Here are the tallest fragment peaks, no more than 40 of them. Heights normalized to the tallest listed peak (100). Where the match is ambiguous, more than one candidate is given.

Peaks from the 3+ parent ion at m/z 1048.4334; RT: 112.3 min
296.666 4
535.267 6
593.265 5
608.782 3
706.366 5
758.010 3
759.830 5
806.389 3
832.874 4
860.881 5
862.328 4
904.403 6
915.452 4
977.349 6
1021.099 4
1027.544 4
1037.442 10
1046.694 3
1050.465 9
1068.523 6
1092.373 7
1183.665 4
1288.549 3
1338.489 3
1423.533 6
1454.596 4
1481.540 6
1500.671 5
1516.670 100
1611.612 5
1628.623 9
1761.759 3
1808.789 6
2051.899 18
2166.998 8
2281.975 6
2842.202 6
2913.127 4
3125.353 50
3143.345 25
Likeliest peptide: NGEEGM[Oxidation]DIDDPFSGFPMGM[Dioxidation]GGFTNVNFGR, probability 30% / NGEEGM[Oxidation]DIDDPFSGFPM[Dioxidation]GMGGFTNVNFGR, probability 10%
What each peak is, taking the likeliest candidate: y5²⁺ 296.666, y6 706.366, y16²⁺ 860.881, b8 862.328, y17²⁺ 904.403, b9 977.349, y10 1068.523, b10 1092.373, y12 1288.549, b13 1423.533, y14 1516.670, y19 2051.899, y21 2281.975

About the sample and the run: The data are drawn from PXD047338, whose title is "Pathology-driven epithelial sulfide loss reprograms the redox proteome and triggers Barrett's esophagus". Material from Homo sapiens was analysed. Proteins were cut into peptides with trypsin. The mass spectrometer was timsTOF Pro 2.